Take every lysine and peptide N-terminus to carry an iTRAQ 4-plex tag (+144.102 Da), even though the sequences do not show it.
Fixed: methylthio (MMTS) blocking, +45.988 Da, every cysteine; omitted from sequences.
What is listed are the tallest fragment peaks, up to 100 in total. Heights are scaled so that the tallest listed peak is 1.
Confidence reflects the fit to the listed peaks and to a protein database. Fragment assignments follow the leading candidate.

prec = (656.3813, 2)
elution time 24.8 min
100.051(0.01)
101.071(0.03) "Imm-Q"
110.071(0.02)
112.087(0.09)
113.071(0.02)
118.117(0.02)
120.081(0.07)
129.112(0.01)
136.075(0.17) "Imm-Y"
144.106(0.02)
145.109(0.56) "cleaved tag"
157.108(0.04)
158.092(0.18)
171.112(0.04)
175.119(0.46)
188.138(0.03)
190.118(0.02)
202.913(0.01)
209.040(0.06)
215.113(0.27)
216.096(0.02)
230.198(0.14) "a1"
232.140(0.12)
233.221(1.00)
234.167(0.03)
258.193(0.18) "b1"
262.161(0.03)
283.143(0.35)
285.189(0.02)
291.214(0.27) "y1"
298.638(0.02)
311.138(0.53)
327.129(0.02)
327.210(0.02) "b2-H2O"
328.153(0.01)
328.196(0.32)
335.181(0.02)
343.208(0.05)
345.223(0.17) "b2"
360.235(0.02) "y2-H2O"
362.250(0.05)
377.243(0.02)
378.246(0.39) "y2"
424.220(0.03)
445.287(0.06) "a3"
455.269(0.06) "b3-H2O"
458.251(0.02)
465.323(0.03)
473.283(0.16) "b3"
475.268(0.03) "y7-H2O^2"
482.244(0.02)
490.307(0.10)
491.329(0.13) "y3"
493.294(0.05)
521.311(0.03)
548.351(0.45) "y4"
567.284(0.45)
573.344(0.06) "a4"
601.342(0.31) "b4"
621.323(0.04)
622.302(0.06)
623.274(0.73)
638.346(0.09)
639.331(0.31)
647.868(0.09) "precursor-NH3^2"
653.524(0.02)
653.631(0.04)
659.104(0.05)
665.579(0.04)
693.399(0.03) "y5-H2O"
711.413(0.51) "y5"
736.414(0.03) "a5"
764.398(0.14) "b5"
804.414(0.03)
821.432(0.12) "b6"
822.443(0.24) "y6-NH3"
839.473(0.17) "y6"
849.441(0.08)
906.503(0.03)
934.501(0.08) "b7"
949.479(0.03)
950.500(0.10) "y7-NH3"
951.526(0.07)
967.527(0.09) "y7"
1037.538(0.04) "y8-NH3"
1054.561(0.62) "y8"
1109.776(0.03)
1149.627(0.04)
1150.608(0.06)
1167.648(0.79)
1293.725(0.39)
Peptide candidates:
  LSQQYGLSK 0.99
Molecular formula: C53[13C]6H98N14[15N]2O17
Theoretical neutral mass: 1310.7438 Da
Precursor error: +3.2 ppm
Matched intensity: 42%
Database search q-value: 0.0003
Observed mass: 1310.748 Da

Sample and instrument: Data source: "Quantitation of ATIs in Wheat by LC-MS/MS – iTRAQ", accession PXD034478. The study's record names Triticum aestivum and Triticum turgidum subsp. durum. Conditions of this sample: material: wholemeal flour (grain); extract: total extractable protein (50% 1-propanol, Tris-HCl, DTT), tryptic peptides; itraq mix: control cultivar (114, 116) and ATI-silenced line (115, 117). The proteins had been digested by trypsin. The spectra were recorded on Q Exactive HF.